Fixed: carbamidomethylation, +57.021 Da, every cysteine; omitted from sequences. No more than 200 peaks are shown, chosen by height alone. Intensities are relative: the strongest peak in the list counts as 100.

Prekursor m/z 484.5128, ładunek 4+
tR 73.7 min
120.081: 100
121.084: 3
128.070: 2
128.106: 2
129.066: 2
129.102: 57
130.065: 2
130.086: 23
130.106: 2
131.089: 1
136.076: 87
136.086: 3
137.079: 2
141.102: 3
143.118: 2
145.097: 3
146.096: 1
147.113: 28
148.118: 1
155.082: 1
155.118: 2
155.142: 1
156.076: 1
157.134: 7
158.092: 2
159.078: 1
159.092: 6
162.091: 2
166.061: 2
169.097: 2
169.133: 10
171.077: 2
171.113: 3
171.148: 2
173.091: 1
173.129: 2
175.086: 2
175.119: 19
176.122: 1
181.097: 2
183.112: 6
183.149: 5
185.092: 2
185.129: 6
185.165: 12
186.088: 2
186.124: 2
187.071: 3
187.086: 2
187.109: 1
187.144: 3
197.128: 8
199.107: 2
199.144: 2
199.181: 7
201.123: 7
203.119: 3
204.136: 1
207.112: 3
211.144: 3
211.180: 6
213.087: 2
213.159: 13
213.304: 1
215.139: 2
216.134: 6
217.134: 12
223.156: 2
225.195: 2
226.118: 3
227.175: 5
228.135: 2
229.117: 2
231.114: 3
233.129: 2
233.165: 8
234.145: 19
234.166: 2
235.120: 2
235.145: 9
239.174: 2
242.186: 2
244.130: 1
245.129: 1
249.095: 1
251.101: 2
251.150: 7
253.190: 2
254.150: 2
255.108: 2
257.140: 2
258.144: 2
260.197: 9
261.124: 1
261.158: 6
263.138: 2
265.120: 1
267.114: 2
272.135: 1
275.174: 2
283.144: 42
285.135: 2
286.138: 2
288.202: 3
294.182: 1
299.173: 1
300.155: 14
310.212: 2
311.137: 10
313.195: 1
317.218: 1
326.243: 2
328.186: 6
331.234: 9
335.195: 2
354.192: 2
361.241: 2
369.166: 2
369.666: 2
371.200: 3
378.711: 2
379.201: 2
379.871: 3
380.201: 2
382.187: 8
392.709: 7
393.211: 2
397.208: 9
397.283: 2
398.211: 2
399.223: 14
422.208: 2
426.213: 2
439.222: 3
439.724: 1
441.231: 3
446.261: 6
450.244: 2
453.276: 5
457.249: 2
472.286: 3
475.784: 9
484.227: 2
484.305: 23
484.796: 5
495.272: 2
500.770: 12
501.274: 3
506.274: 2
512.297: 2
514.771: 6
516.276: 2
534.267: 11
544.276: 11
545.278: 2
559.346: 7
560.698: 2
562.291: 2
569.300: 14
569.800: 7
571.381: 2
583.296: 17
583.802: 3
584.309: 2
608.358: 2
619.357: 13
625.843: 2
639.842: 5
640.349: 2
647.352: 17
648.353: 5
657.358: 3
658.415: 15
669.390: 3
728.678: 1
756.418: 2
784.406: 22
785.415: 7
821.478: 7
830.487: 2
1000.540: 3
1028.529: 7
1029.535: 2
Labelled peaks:
147.113	y(1)
234.145	y(2)
397.208	y(3)
199.107	y(3)++
544.276	y(4)
657.358	y(5)
272.135	b(2)
371.200	b(3)
534.267	b(4)
647.352	b(5)
784.406	b(6)
392.709	b(6)++
441.231	b(7)++
1028.529	b(8)
514.771	b(8)++
583.296	b(9)++
639.842	b(10)++
129.102	y(1)-H2O
130.086	y(1)-NH3
216.134	y(2)-H2O
379.201	y(3)-H2O
255.108	b(2)-NH3
506.274	a(4)
619.357	a(5)
756.418	a(6)
1000.540	a(8)
199.181	int. LL-CO
217.134	int. PF-CO
223.156	int. IH-CO
227.175	int. LL
233.165	int. LF-CO
235.120	int. HP
235.145	int. VY-CO
245.129	int. PF
251.101	int. YS
251.150	int. IH
257.140	int. FH-CO
261.158	int. LF
263.138	int. VY
283.144	int. FY-CO
285.135	int. FH
311.137	int. FY
382.187	int. HPF
495.272	int. IHPF
608.358	int. PFHLL
120.081	Imm-F
136.076	Imm-Y
121.084	Imm-F isotope
130.106	y(1)-H2O isotope
131.089	y(1)-NH3 isotope
137.079	Imm-Y isotope
148.118	y(1) isotope
234.166	int. LF-CO isotope
393.211	b(6)++ isotope
398.211	y(3) isotope
545.278	y(4) isotope
583.802	b(9)++ isotope
640.349	b(10)++ isotope
648.353	b(5) isotope
785.415	b(6) isotope
1029.535	b(8) isotope
Top candidate: DRVYIHPFHLLFYSK
Certainty: 99%
Lower-ranked matches: none in contention
Mods: none
Cleavages seen: 13 of 14
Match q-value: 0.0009
Specificity: one end was not made by the enzyme
Residues the ladder does not order: D1-R2

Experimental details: enzyme=trypsin. Instrument: Q Exactive.